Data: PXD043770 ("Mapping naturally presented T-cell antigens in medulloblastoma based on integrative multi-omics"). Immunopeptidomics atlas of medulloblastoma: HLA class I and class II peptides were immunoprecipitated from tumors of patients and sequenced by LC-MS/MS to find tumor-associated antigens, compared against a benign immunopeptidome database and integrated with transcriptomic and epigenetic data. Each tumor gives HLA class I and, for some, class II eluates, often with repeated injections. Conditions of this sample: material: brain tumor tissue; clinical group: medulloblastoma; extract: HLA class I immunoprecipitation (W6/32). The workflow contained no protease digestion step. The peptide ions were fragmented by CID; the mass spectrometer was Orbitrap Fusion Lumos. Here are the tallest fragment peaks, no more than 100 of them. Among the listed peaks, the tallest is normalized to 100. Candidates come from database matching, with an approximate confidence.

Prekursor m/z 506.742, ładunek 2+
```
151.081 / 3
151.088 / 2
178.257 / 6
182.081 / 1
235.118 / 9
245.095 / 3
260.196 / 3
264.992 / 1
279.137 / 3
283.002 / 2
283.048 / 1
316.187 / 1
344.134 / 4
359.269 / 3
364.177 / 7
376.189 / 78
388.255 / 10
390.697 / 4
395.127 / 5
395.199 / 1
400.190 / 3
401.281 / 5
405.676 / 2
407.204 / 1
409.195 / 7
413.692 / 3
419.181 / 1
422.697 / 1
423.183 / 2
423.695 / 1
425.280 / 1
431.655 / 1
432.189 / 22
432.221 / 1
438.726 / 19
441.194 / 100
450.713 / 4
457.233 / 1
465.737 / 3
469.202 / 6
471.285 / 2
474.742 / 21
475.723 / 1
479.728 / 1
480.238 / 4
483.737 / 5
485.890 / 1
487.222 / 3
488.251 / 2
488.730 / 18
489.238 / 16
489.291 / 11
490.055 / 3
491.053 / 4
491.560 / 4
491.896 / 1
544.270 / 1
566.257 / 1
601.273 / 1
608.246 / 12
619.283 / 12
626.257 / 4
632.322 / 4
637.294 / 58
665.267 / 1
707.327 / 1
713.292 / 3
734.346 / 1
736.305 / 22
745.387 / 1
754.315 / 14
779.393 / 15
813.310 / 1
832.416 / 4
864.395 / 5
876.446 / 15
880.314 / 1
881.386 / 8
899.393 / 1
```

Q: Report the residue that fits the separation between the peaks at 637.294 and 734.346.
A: The step is 97.052; proline (P) has residue mass 97.053 and matches it.

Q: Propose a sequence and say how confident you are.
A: {"APHTTEPM[Oxidation]L": "99%"}

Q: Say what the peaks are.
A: b2-H2O 151.088, int(PM[Oxidation]) 245.095, y2 279.137, y3 376.189, y7-CH4SO(2+) 390.697, b4 407.204, y7-H2O(2+) 413.692, y7(2+) 422.697, b8-H2O(2+) 432.189, b8(2+) 441.194, int(HTTE) 469.202, parent-CH4SO(2+) 474.742, y4-H2O 487.222, int(PHTTE) 566.257, b6-H2O 619.283, b6 637.294, y6 707.327, b7 734.346, b8 881.386
Likely co-fragmented peptide: HPFEDGAKL, 2+, precursor 507.26. Ions: b2 235.118, y2 260.196, y4 388.255, b5 626.257, y6 632.322, b7 754.315, y7 779.393, y8 876.446